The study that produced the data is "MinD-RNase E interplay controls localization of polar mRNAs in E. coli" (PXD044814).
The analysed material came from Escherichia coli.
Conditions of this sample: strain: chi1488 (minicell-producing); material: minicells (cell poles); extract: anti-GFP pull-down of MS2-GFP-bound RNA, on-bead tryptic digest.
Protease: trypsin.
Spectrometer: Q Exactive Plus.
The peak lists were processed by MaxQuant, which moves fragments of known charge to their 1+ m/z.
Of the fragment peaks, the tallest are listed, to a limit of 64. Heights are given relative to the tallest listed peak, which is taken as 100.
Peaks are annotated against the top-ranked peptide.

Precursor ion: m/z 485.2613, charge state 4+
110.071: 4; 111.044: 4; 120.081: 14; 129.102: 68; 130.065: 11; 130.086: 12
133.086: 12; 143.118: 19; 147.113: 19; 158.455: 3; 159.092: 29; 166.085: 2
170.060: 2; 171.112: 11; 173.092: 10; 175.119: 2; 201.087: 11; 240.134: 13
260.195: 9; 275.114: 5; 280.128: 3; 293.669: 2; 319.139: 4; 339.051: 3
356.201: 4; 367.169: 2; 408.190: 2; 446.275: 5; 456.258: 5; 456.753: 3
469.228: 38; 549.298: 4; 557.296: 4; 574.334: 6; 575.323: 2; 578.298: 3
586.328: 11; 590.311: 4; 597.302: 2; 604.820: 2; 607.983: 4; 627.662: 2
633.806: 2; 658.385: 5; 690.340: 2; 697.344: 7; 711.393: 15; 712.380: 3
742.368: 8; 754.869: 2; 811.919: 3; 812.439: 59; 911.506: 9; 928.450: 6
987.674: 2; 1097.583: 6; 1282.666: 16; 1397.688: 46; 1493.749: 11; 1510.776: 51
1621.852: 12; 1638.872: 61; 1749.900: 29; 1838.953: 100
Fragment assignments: 1838.953 (y15); 129.102 (y1-H2O); 1638.872 (y13); 812.439 (y6); 1510.776 (y12); 1397.688 (y11); 159.092 (immonium W); 1749.900 (y14-H2O); 143.118 (a2); 147.113 (y1); 1282.666 (y10); 711.393 (y5); 130.086 (y1-NH3); 1621.852 (y13-NH3); 171.112 (b2); 201.087 (int(AE)); 1493.749 (y12-NH3); 173.092 (int(AE-CO)); 911.506 (y7); 260.195 (y2); 1097.583 (y8); 574.334 (y4); 456.258 (y7++); 446.275 (y3); 549.298 (y8++); 356.201 (y5++); 110.071 (immonium H); 690.340 (y11-H2O++); 604.820 (y9-NH3++); 367.169 (int(THQ))
Suggested sequence: VAEKIDGQWVTHQWLK
Estimated confidence: firm
Next best: -
Theoretical neutral mass: 1937.0159 Da | Bond coverage: 14 of 15 | Organism: Escherichia coli | Observed mass: 1937.016 Da | Order not shown by the fragments: G7-Q8